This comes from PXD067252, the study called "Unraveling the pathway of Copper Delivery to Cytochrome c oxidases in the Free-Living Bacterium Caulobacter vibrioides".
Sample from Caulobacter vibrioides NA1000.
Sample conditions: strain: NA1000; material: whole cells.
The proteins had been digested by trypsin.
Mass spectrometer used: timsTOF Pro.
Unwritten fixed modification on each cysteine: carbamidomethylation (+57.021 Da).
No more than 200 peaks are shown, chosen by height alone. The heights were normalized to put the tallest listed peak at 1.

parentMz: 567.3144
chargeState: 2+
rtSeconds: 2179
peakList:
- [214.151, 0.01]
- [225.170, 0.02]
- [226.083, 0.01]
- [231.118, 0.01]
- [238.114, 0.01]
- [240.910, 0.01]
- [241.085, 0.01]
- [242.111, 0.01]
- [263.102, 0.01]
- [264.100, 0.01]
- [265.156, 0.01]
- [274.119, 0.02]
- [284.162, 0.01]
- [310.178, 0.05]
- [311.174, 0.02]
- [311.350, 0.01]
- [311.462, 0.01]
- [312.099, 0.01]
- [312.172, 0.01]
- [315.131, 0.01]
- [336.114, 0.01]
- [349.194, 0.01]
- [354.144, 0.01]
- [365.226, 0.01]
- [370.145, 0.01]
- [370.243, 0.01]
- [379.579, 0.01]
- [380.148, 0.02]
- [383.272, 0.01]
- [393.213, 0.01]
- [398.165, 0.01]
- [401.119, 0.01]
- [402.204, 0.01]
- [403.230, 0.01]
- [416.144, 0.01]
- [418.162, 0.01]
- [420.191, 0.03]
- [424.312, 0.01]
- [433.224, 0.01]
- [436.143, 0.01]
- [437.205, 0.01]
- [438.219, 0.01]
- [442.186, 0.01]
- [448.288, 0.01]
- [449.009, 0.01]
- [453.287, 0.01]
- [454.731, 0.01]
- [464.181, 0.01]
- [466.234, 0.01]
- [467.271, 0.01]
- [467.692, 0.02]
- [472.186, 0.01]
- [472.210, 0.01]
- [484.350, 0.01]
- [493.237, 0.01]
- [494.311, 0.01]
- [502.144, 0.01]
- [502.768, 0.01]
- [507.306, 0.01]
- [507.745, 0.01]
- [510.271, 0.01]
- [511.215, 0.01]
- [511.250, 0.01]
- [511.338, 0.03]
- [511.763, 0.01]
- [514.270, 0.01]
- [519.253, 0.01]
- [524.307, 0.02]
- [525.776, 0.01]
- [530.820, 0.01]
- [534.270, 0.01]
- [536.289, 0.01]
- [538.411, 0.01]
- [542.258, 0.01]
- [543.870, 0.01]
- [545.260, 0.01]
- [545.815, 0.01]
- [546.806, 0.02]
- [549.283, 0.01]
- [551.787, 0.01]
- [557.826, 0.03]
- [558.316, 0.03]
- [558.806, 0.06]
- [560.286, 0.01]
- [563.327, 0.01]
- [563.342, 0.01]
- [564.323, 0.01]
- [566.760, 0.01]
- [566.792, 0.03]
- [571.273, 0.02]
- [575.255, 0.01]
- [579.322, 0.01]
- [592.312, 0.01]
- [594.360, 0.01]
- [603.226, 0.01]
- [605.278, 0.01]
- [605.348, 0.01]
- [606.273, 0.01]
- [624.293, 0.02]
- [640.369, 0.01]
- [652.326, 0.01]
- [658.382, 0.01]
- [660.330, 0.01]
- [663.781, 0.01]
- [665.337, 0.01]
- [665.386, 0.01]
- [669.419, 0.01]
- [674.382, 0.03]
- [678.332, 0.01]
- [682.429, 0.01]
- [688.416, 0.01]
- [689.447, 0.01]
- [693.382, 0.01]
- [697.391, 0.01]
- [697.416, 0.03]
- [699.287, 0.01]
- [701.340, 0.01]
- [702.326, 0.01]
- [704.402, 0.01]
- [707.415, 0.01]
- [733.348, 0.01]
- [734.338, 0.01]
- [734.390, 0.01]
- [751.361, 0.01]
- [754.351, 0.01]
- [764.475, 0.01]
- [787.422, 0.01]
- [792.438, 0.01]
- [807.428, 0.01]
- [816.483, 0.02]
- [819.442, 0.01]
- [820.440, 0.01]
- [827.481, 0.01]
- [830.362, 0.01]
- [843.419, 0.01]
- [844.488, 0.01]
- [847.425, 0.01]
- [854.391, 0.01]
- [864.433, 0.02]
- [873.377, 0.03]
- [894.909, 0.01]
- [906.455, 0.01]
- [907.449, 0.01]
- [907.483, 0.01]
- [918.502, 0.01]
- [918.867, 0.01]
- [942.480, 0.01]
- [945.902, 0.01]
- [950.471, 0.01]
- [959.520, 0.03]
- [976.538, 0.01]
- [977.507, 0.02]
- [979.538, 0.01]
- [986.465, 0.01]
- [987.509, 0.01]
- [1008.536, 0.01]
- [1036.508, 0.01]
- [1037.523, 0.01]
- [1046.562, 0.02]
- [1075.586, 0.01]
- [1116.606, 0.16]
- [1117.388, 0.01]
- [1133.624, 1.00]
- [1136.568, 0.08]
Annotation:
ion	m/z
y5	751.361
y6 +L	864.433
y7 +L	977.507
b3 +RLL	383.272
b4 +Q	511.338
b5 +W	697.416
b6 +F	844.488
b7 +D	959.520
y3-17	420.191
y4-18	605.278
y4-17	606.273
y5-18	733.348
y5-17	734.338
y6-17	847.425
b4-17	494.311
b7-17	942.480
a5	669.419
p-18^2+	558.316
p-17^2+	558.806
p	1133.624
Best match: RLLQWFDR [probable]
Modifications: none; Calculated mass: 1132.6142 Da; Mass error: +0.1 ppm; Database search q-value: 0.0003; Organism: Caulobacter vibrioides; Precursor neutral mass: 1132.614 Da; Residues whose order the peaks leave open: none